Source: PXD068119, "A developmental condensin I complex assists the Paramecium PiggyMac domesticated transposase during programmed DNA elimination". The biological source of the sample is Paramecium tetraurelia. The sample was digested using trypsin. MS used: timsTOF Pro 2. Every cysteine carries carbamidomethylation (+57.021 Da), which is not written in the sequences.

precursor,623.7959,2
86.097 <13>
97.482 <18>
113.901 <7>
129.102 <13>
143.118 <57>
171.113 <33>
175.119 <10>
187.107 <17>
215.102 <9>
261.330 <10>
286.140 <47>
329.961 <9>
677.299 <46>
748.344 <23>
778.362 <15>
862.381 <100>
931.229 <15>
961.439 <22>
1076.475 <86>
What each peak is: {"a2": 143.118, "b2": 171.113, "y1": 175.119, "internal-VD-CO": 187.107, "internal-VD": 215.102, "b3": 286.140, "y5": 677.299, "y6": 748.344, "y7": 862.381, "y8": 961.439, "y9": 1076.475}
Peptide: AVDVNACEVNR
Chance of being right: 99%
Could also be: -
Explained intensity: 82% | Backbone bonds with an ion: 6 of 10 | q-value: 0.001 | Source protein: Coronin (GSPATT00002623001, A0DQA6) | Location: 312-322 | Organism: Paramecium tetraurelia | Observed mass: 1245.577 Da